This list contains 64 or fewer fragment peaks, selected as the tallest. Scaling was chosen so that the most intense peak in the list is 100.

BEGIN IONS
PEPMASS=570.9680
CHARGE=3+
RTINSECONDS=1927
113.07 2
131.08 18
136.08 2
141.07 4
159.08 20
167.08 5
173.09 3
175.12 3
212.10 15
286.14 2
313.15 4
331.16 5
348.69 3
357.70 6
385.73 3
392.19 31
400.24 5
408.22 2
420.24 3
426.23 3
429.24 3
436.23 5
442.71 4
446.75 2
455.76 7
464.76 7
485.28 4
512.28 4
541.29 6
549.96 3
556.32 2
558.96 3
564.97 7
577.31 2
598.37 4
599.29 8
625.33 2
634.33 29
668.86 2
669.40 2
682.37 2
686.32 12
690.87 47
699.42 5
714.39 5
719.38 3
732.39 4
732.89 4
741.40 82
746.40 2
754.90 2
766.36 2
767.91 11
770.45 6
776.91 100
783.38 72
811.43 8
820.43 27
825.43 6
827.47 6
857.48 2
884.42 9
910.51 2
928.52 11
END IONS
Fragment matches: 175.12 is y1; 436.23 is y3; 599.29 is y4; 686.32 is y5; 783.38 is y6; 392.19 is y6++; 884.42 is y7; 442.71 is y7++; 577.31 is y9++; 634.33 is y10++; 690.87 is y11++; 741.40 is y12++; 776.91 is y13++; 820.43 is y14++; 159.08 is b2; 331.16 is b4; 714.39 is b7; 357.70 is b7++; 827.47 is b8; 928.52 is b9; 464.76 is b9++; 766.36 is y6-NH3; 625.33 is y10-H2O++; 732.39 is y12-H2O++; 732.89 is y12-NH3++; 767.91 is y13-H2O++; 811.43 is y14-H2O++; 141.07 is b2-H2O; 212.10 is b3-H2O; 313.15 is b4-H2O; 426.23 is b5-H2O; 348.69 is b7-H2O++; 910.51 is b9-H2O; 455.76 is b9-H2O++; 131.08 is a2; 564.97 is precursor-H2O+++; 173.09 is AT internal; 286.14 is TPS internal; 485.28 is TINR internal; 136.08 is immonium Y
Putative IDs:
1) ASATINRITPSYFNR 99%
Modifications: none
Calculated mass: 1709.8849 Da
Mass error: -1.6 ppm
Matched intensity: 88%
Cleavages seen: 13 of 14
Stretches of unproven order: F13-N14

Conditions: Experimental condition: run type: standard. Acquired with HCD fragmentation. These are synthetic peptides, not a digest.